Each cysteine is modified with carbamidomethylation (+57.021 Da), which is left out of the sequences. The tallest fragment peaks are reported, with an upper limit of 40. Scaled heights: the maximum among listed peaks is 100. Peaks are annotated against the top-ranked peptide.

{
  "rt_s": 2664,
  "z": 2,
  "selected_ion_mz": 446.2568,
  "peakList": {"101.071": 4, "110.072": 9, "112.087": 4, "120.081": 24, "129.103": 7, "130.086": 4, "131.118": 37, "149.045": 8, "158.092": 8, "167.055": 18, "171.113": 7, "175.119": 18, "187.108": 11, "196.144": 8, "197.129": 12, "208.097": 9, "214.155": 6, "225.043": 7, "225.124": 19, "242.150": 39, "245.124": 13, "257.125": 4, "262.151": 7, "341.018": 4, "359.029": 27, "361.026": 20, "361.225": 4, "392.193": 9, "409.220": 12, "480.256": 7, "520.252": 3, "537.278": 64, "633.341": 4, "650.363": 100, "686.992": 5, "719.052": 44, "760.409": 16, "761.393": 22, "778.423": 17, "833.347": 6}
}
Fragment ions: 175.119 y1 +R | 262.151 y2 +S | 409.220 y3 +F | 480.256 y4 +A | 537.278 y5 +G | 650.363 y6 +L | 778.423 y7 +Q | 242.150 b2 +IQ | 158.092 y1-NH3 | 245.124 y2-NH3 | 392.193 y3-NH3 | 520.252 y5-NH3 | 633.341 y6-NH3 | 760.409 y7-H2O | 761.393 y7-NH3 | 225.124 b2-NH3 | 214.155 a2 | 171.113 int. LG | 101.071 immonium Q | 112.087 immonium R-NH3 | 120.081 immonium F
Match: IQLGAFSR, firm, 99%
PTMs: none
Molecular formula: C40H66N12O11
Precursor error: +1.8 ppm
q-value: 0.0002
Protein match: Probable endolytic peptidoglycan transglycosylase RlpA (rlpA, A0A0B7H2L3)
Observed mass: 890.499 Da
Order not fixed by the main ion series: none

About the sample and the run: Protease for the digest: trypsin. The instrument was Q Exactive.